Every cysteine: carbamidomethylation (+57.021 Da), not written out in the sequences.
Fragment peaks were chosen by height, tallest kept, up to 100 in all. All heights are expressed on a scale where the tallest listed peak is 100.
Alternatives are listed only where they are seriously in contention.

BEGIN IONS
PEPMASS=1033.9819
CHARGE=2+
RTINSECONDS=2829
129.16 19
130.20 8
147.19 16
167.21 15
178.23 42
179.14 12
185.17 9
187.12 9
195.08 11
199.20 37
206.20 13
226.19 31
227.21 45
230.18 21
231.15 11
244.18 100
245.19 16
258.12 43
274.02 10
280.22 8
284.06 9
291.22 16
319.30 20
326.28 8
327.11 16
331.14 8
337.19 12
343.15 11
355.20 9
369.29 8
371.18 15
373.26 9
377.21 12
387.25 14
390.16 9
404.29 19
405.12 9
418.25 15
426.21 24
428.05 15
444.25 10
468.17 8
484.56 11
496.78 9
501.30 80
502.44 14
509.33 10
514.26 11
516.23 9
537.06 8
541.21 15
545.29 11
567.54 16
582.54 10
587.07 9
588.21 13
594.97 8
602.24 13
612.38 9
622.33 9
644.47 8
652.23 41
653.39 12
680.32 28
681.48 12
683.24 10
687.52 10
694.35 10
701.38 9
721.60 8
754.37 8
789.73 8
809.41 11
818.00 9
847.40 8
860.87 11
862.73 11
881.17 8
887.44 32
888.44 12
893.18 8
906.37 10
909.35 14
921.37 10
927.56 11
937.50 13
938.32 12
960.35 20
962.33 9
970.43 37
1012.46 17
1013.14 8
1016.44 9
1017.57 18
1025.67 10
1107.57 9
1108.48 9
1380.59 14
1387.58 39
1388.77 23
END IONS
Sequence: LLVCGHPCIGLCGEPCPK
Probability correct: 0.99
Modified residues: only the fixed ones | Calculated monoisotopic mass: 2065.9570 Da | Cleavages seen: 12 of 17 | Organism: Homo sapiens | Residues whose order the peaks leave open: C4-H6, P7-C8, G13-E14
Ions assigned:
ion	m/z
y2	244.18
y4	501.30
b2	227.21
y12	1387.58
a2	199.20
y2-H2O	226.19
b6	680.32
y12 M+1	1388.77
y8	960.35
y1-H2O	129.16
y3	404.29
y9	1017.57
y1	147.19
y3-NH3	387.25
b12	1380.59
y4 M+1	502.44
b8	937.50
b6 M+1	681.48
y9^2+	509.33
y6	687.52
b10	1107.57
b3	326.28
b4-H2O	468.17
y7	847.40

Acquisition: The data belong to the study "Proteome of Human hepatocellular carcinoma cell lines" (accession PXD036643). Sample species: Homo sapiens. Recorded for this sample: run type: fraction series; strain: HCCLM3; material: cultured cells; health: hepatocellular carcinoma; medium: DMEM with 10% fetal bovine serum; extract: whole-cell lysate tryptic peptides, high-pH reversed-phase fractionated; fraction: 6. Proteolysis was carried out with trypsin. Data were collected with HCD fragmentation on Q Exactive HF. The fragment scans are low resolution (about ±0.5 m/z).